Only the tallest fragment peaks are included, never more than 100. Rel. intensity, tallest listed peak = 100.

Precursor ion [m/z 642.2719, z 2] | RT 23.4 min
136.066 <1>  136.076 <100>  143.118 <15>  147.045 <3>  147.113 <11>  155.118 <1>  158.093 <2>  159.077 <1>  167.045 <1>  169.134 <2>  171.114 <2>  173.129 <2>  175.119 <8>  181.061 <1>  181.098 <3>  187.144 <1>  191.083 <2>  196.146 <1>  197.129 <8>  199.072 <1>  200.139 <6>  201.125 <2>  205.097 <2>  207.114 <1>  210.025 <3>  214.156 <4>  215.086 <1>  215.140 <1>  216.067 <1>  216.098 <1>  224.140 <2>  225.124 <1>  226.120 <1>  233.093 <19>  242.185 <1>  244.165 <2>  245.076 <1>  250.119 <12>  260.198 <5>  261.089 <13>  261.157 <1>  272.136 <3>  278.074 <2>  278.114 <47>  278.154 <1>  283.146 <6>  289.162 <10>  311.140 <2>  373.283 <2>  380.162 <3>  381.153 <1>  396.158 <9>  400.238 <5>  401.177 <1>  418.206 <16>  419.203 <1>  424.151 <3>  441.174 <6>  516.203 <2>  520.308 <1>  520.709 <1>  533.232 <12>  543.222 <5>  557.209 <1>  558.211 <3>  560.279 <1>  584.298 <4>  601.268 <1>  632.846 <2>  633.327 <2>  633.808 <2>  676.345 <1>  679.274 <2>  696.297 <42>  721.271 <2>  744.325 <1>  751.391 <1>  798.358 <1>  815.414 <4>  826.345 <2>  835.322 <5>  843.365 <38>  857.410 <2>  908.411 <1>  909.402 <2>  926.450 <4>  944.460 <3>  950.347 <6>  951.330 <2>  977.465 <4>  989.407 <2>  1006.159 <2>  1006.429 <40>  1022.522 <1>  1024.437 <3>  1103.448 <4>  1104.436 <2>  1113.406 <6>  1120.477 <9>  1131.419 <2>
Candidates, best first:
* YNYFYDENR - 99%
Mods: none | Chemical formula: C59H74N14O19 | Calculated mass: 1282.5255 Da | Observed mass: 1282.529 Da | Order not fixed by the main ion series: none
Peak annotations: 175.12 [y1], 289.16 [y2], 418.21 [y3], 533.23 [y4], 696.30 [y5], 843.37 [y6], 1006.43 [y7], 1120.48 [y8], 278.11 [b2], 441.17 [b3], 158.09 [y1-NH3], 272.14 [y2-NH3], 401.18 [y3-NH3], 516.20 [y4-NH3], 679.27 [y5-NH3], 826.35 [y6-NH3], 989.41 [y7-NH3], 1103.45 [y8-NH3], 261.09 [b2-NH3], 424.15 [b3-NH3], 250.12 [a2], 245.08 [DE internal], 283.15 [YF-CO internal], 311.14 [YF internal], 136.08 [Imm-Y]

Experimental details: Protease: trypsin. Method used for fragmentation: HCD.